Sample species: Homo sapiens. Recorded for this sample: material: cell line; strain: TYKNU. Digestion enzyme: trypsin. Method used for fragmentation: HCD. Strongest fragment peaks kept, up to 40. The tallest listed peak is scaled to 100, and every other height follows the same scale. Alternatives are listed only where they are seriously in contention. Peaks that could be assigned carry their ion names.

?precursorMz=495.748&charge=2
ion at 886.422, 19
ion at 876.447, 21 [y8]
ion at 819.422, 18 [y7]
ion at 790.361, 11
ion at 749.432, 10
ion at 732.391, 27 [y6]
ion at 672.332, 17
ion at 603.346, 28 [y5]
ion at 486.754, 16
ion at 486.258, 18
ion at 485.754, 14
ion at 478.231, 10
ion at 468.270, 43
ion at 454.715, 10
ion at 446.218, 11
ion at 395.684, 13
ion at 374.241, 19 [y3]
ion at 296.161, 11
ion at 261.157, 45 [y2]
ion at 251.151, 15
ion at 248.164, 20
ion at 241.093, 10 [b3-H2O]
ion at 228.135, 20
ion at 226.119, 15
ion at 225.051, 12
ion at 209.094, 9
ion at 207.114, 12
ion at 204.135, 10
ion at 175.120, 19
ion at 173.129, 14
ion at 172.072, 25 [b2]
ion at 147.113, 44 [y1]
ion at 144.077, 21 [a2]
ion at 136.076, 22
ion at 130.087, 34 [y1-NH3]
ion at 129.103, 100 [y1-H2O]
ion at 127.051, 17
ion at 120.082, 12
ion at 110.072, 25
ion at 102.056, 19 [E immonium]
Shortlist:
1. NGSETQLNK (99%)
Molecular formula: C39H67N13O17
Monoisotopic mass: 989.4778 Da
Matched intensity: 49%
Bond coverage: 7 of 8
Organism: Homo sapiens
Neutral mass: 989.481 Da